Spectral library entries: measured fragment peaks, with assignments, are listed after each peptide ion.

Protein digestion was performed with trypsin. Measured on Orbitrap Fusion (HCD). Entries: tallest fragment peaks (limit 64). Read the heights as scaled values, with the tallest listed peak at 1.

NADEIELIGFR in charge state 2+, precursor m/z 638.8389
110.0724(0.11)
113.0719(0.08)
120.0819(0.34) [F immonium]
129.1035(0.28)
130.0873(0.12)
133.0873(0.08)
136.0770(0.16)
141.0672(0.21)
147.1144(0.24)
148.1577(0.08)
158.0940(0.77) [a2]
159.0933(0.10)
169.0622(0.16) [b2-NH3]
173.1305(0.11)
175.1210(0.27) [y1]
180.1038(0.09)
185.1303(0.07)
186.0894(0.72) [b2]
187.0734(0.11) [AD internal]
187.1469(0.07)
189.0888(0.09)
197.1312(0.12)
200.1416(0.08)
201.1260(0.25)
215.1419(0.14) [EI-CO internal]
217.0844(0.34) [DE-CO internal]
217.1360(0.10)
229.1218(0.12)
230.1171(0.08)
233.1688(0.09)
242.0810(0.09)
243.1370(0.17) [EI internal]
245.0799(0.24) [DE internal]
245.1318(0.07)
261.1281(0.09)
283.1078(0.09) [b3-H2O]
284.0903(0.13) [b3-NH3]
301.1176(0.22) [b3]
316.1162(0.08) [ADE internal]
322.1914(0.14) [y2]
365.1673(0.07)
379.2144(0.55) [y3]
413.1359(0.11) [b4-NH3]
430.1629(0.29) [b4]
474.2686(0.18)
492.2997(0.38) [y4]
590.3201(0.09)
605.3851(0.45) [y5]
703.4036(0.10)
716.4142(0.10) [y6-H2O]
734.4293(0.96) [y6]
745.4077(0.22)
847.5150(0.65) [y7]
850.4653(0.12)
892.4742(0.13)
918.5463(0.18)
947.5326(0.30)
948.5167(0.10)
976.5557(0.43) [y8]
979.5259(0.07)
1077.5535(0.13)
1091.5870(1.00) [y9]
1172.6138(0.21)
1173.6155(0.22)
Probability correct: 0.99

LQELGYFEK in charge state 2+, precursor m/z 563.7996
110.0725(0.12)
120.0818(0.45) [F immonium]
129.1035(0.32) [y1-H2O]
130.0876(0.13) [y1-NH3]
131.1190(0.43)
133.0870(0.17)
136.0770(0.21) [Y immonium]
143.1194(0.11)
147.1142(0.31) [y1]
148.1334(0.09)
148.1429(0.21)
148.1655(0.08)
159.0781(0.27)
159.0922(0.11)
169.0988(0.08)
171.1147(0.11)
173.1305(0.08)
175.1209(0.19)
186.1256(1.00)
187.0733(0.26)
197.1307(0.16)
208.0986(0.11)
214.1210(0.36)
215.1413(0.12)
217.1387(0.10)
225.1259(0.34) [b2-NH3]
228.1371(0.12)
242.1525(0.52) [b2]
243.1373(0.08)
258.1491(0.10) [y2-H2O]
261.1588(0.12)
267.1528(0.08)
276.1593(0.19) [y2]
277.1212(0.09)
300.1596(0.14) [ELG internal]
316.1187(0.15)
332.1964(0.11)
343.1642(0.17)
354.1734(0.08) [b3-NH3]
371.1961(0.20) [b3]
400.2607(0.09)
423.2268(0.26) [y3]
440.2845(0.40)
441.2263(0.08)
495.6781(0.11)
498.2514(0.29) [y8-H2O(2+)]
539.3651(0.08)
555.2755(0.09)
559.3304(0.15)
586.2959(0.11) [y4]
643.3169(0.43) [y5]
672.4118(0.25)
742.3893(0.08)
756.4050(0.32) [y6]
785.4999(0.29)
810.3941(0.10)
832.3915(0.14)
867.4424(0.15) [y7-H2O]
885.4463(0.81) [y7]
896.5302(0.08)
914.5422(0.71)
928.4759(0.13)
996.4783(0.25) [y8-NH3]
1023.5935(0.20)
Probability correct: 0.99

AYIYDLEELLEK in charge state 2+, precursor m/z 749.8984
110.0718(0.06)
120.0818(0.28)
129.1036(0.15) [y1-H2O]
130.0869(0.09) [y1-NH3]
133.0874(0.20)
136.0770(0.74) [Y immonium]
143.1189(0.09)
148.1315(0.18)
148.1635(0.15)
173.1299(0.08)
175.1205(0.15)
177.1148(0.12)
185.1672(0.23)
201.1249(0.11)
207.1152(1.00) [a2]
235.1105(0.93) [b2]
243.1369(0.10) [LE internal]
249.1622(0.25) [YI-CO internal]
270.1826(0.12)
271.7365(0.09)
277.1568(0.14) [YI internal]
348.1971(0.23) [b3]
389.2410(0.15) [y3]
600.3055(0.10)
603.9520(0.11)
631.3732(0.16) [y5]
760.4174(0.16) [y6]
763.3593(0.19)
873.5023(0.13) [y7]
988.5320(0.52) [y8]
1003.4897(0.16)
1116.5728(0.18)
1151.6008(0.85) [y9]
1264.6682(0.25)
1286.6764(0.24)
Probability correct: 0.99

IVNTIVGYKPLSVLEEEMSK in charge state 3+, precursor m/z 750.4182
120.0822(0.19)
129.1034(0.83) [y1-H2O]
133.0877(0.21)
136.0770(0.29) [Y immonium]
147.1145(0.15) [y1]
173.1302(0.14) [LS-CO internal]
175.1207(0.15)
183.1503(0.12)
185.1667(1.00) [a2]
187.1463(0.50) [TI-CO internal]
198.0896(0.09) [NT-H2O internal]
201.1259(0.14) [LS internal]
213.1622(0.55) [b2]
214.1199(0.10) [VN internal]
215.1417(0.30) [TI internal]
216.0721(0.31)
216.1008(0.35) [NT internal]
234.1477(0.18) [y2]
260.1995(0.11)
262.1537(0.09)
289.4930(0.10)
292.1702(0.19) [YK internal]
297.1578(0.12) [VNT-H2O internal]
300.6828(0.10)
311.1755(0.12) [NTI-H2O internal]
315.1721(0.11) [VNT internal]
325.1926(0.14)
327.2056(0.18) [b3]
329.1849(0.16) [NTI internal]
349.1866(0.10)
365.1890(0.10) [y3]
410.2446(0.28) [b4-H2O]
411.2408(0.10)
428.2527(0.32) [b4]
468.2698(0.09)
523.3282(0.19) [b5-H2O]
600.3522(0.53)
601.3636(0.15)
602.3554(0.11)
623.2772(0.12) [y5]
695.3752(0.13) [y12(2+)]
695.8945(0.11)
715.3912(0.14)
716.3820(0.13)
745.4251(0.14)
752.3223(0.13) [y6]
805.4200(0.38) [y14(2+)]
828.4662(0.12)
845.5016(0.12)
854.9574(0.57) [y15(2+)]
855.4567(0.73) [y15(2+) iso1]
865.4208(0.21)
911.4960(0.38) [y16(2+)]
962.0242(0.23) [y17(2+)]
964.4743(0.12) [y8]
985.5333(0.17)
1010.5388(0.25) [y18-NH3(2+)]
1017.5499(0.18)
1019.0452(0.65) [y18(2+)]
1051.4956(0.20)
1068.5592(0.15)
1069.0850(0.20)
1261.6531(0.92) [y11]
1263.6407(0.29)
Probability correct: 0.99